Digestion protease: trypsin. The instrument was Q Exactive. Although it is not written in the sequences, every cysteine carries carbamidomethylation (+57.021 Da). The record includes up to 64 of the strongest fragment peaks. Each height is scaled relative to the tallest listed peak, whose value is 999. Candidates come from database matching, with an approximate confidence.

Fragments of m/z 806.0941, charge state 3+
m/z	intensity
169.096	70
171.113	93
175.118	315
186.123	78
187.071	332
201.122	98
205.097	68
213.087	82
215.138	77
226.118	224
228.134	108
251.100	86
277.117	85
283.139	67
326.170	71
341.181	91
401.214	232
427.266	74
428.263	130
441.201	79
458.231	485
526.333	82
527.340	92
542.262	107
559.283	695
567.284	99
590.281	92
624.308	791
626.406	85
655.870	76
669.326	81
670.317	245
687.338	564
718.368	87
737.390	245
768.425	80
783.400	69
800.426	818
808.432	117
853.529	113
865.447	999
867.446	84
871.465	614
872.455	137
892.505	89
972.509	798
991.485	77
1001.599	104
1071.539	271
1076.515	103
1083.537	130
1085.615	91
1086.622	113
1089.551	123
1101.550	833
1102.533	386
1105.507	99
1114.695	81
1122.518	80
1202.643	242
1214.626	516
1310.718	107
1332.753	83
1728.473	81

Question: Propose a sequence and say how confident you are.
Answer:
1. VNKPTLDYASILETALQTGPER | 0.99

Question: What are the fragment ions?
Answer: 1101.550 (y10); 800.426 (y7); 972.509 (y9); 559.283 (y5); 871.465 (y8); 687.338 (y6); 1214.626 (y11); 458.231 (y4); 175.118 (y1); 1071.539 (b10-H2O); 670.317 (y6-NH3); 1202.643 (b11); 401.214 (y3); 1083.537 (y10-H2O); 1089.551 (b10); 542.262 (y5-NH3); 201.122 (int. SI); 590.281 (int. PTLDY); 669.326 (y6-H2O); 768.425 (b7); 186.123 (a2); 215.138 (int. TL); 783.400 (y7-NH3)

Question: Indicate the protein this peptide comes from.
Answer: SLC36A (MEDL_22157, A0A8S3RMH0), residues 116 to 137.